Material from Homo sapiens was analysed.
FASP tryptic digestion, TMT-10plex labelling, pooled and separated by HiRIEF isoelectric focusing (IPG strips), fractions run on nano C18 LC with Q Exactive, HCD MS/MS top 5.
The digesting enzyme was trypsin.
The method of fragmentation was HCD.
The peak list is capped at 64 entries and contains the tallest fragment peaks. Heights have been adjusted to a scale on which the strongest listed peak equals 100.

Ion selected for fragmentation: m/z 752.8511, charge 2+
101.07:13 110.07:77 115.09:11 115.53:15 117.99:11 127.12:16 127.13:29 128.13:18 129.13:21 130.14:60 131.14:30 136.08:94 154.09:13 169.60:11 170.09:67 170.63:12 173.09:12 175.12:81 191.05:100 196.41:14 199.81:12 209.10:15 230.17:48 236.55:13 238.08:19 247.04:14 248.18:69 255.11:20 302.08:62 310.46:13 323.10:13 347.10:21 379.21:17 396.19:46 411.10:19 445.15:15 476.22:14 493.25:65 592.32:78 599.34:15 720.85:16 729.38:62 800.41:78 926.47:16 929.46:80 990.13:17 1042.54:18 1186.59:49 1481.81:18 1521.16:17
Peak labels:
175.12  y_1
379.21  y_3
493.25  y_4
592.32  y_5
729.38  y_6
800.41  y_7
929.46  y_8
1042.54  y_9
1186.59  y_11
191.05  b_1
476.22  y_4-NH3
255.11  b_2-CH4SO
302.08  b_2-NH3
445.15  b_4-H2O
720.85  prec-CH4SO(2+)
209.10  int AH
101.07  immonium Q
110.07  immonium H
Sequences that fit:
- (+43.01)-M(+15.99)QGSLEAHVNGFR | 99%
Modifications: carbamylation on the N-terminus and oxidation on M1 | Chemical formula: C62H97N21O21S | Theoretical neutral mass: 1503.6889 Da | Backbone bonds with an ion: 10 of 12 | Source protein: FACT complex subunit SPT16 (SUPT16H, Q9Y5B9) | Residues: 676-688 | Protein's organism: Homo sapiens | Residues the ladder does not order: G3-S4, G11-F12